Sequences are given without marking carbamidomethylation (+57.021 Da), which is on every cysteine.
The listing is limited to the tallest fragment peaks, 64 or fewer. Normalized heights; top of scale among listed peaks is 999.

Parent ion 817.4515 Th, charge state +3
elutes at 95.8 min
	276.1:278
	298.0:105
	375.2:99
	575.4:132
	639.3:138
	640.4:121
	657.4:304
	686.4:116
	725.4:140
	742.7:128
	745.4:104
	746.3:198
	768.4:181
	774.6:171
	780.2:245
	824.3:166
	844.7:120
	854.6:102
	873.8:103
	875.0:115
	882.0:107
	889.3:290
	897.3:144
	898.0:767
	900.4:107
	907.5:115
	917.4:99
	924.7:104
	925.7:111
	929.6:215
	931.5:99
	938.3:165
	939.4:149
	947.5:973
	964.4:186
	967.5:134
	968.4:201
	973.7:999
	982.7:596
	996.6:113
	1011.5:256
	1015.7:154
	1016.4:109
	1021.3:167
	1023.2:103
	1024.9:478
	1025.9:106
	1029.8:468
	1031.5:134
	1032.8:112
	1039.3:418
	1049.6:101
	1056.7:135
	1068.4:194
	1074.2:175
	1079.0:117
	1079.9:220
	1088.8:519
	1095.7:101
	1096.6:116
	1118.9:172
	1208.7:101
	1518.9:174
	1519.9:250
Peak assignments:
y2 +KE: 276.1
y3 +V: 375.2
y5 +SL: 575.4
y7 +GL: 745.4
y15 2+: 742.7
y17 2+ +YF: 898.0
y18 2+ +V: 947.5
y19 2+ +K: 1011.5
y20 2+ +N: 1068.4
y21 2+ +T: 1118.9
y21 3+: 746.3
b6: 657.4
b8 +YF: 967.5
b11 +IAG: 1208.7
b14 2+ +GNR: 768.4
b17 2+ +GIG: 882.0
b6-H2O: 639.3
b18-H2O 2+: 929.6
b20-H2O 2+: 1029.8
Match: [Acetyl]-ATTNKVYFIAGGNRGIGLSLVKE
Certainty: confident, 99%
Molecular formula: C110H180N30O33 | Theoretical neutral mass: 2449.3329 Da | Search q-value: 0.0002 | Source protein: Uncharacterized oxidoreductase C663.09c (SPCC663.09c, Q7Z9I2) | Residues: 2-24 | Organism: Schizosaccharomyces pombe | Order not fixed by the main ion series: A1-T2, Y7-F8, I9-G11, G12-R14, G15-I16, S19-L20, K22-E23

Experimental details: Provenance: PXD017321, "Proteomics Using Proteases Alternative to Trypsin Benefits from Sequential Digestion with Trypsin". The sample analysed here came from Schizosaccharomyces pombe OY26. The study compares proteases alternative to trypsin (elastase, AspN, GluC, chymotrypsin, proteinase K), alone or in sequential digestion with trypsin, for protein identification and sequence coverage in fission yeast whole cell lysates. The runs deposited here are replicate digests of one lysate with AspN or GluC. Sample details: strain: oy26; material: whole cell lysate; extract: in-gel digest with GluC. Proteolytic enzyme: Glu-C. Setup: LTQ Orbitrap Elite, CID. Fragment tolerance: 0.5 m/z.